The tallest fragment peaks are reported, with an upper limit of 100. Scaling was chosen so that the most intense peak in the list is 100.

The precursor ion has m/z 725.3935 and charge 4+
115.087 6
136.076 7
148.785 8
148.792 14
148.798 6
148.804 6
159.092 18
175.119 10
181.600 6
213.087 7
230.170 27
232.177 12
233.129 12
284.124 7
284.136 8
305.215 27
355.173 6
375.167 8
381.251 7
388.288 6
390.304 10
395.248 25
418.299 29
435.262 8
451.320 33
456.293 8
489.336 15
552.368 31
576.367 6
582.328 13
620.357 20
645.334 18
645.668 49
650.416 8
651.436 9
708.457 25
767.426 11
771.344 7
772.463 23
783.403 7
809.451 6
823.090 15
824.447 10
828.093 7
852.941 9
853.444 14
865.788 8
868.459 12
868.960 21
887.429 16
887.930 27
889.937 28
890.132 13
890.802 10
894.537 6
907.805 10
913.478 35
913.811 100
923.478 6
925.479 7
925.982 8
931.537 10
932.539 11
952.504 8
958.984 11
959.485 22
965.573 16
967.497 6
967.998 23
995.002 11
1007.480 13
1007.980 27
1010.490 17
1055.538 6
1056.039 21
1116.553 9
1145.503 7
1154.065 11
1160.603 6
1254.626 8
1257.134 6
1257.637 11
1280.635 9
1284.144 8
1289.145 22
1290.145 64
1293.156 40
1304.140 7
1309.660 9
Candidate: (+304.21)-IASGRPYNPSMSRPDAWGVTK(+304.21)
Probability: 0.99
Chemical formula: C116[13C]14H206N32[15N]4O36S
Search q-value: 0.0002
Source protein: Betaine--homocysteine S-methyltransferase 1 (Bhmt, O35490)
Residues: 357-377
Protein's organism: Mus musculus
Residues the ladder does not order: G4-R5, P6-Y7, P9-S12, R13-D15
Ion assignments: 136.076 [Y immonium], 159.092 [W immonium], 284.124 [internal PDA], 305.215 [tag ion], 375.167 [internal PYN], 390.304 [a1], 395.248 [b5 2+], 418.299 [b1], 435.262 [b6-NH3 2+], 451.320 [y1], 489.336 [b2], 552.368 [y2], 576.367 [b3], 582.328 [b8 2+], 645.334 [b15 3+], 651.436 [y3], 708.457 [y4], 772.463 [b5-NH3], 783.403 [b12 2+], 852.941 [b13-NH3 2+], 853.444 [b13-NH3 2+ isotope], 868.459 [y13 2+], 868.960 [y13 2+ isotope], 894.537 [y5], 925.479 [y14 2+], 925.982 [y14 2+ isotope], 958.984 [b15-NH3 2+], 959.485 [b15-NH3 2+ isotope], 965.573 [y6], 967.497 [b15 2+], 1055.538 [y16 2+]

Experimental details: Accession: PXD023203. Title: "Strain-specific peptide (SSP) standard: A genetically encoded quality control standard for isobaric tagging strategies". The analysed material came from Mus musculus. Recorded for this sample: material: liver; mixed channels: liver from 8 mouse strains (129S1/SvImJ, A/J, C57BL/6J, CAST/EiJ, NOD/ShiLtJ, NZO/HlLtJ, PWK/PhJ, WSB/EiJ). Cleavage enzyme: trypsin. These are HCD spectra acquired on Orbitrap Eclipse.